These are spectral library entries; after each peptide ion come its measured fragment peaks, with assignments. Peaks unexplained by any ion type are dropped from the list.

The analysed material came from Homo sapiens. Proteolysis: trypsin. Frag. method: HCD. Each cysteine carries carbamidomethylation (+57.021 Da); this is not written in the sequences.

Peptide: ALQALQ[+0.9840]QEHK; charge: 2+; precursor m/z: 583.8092
[129.102,0.21] (y1-H2O), [130.086,0.15] (y1-NH3), [147.113,0.21] (y1)
[157.133,0.80] (a2), [172.108,0.06] (internal QA-CO), [185.128,0.34] (b2)
[200.103,0.13] (internal QA), [242.150,0.17] (internal LQ), [258.108,0.04] (internal Q[+0.9840]Q)
[266.160,0.17] (y2-H2O), [267.108,0.04] (internal EH), [284.171,0.34] (y2)
[296.160,0.04] (b3-NH3), [313.186,0.41] (b3), [384.223,0.18] (b4)
[392.203,0.08] (y6++), [395.205,0.11] (y3-H2O), [413.213,0.10] (y3)
[482.745,0.39] (y8-H2O++), [483.239,0.50] (y8-NH3++), [491.753,0.14] (y8++)
[523.263,0.08] (y4-H2O), [524.248,0.03] (y4-NH3), [541.273,0.20] (y4)
[548.294,0.04] (y9++), [574.800,0.08] (prec-H2O++), [575.296,0.08] (prec-NH3++)
[652.299,0.15] (y5-H2O), [670.314,0.50] (y5), [783.399,0.55] (y6)
[854.435,1.00] (y7), [964.478,0.12] (y8-H2O), [965.468,0.48] (y8-NH3)
[982.497,0.28] (y8)
P(correct): 99%

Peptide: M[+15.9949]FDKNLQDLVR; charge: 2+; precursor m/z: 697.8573
[101.071,0.26] (Q immonium), [120.081,1.00] (F immonium), [175.119,0.93] (y1)
[231.114,0.17] (b2-CH4SO), [267.117,0.38] (a2), [295.109,0.21] (b2)
[387.271,0.32] (y3), [410.138,0.08] (b3), [502.297,0.09] (y4)
[630.358,0.33] (y5), [665.859,0.27] (prec-CH4SO++), [743.446,0.38] (y6)
[857.487,0.62] (y7), [985.578,0.23] (y8), [1100.604,0.30] (y9)
P(correct): 99%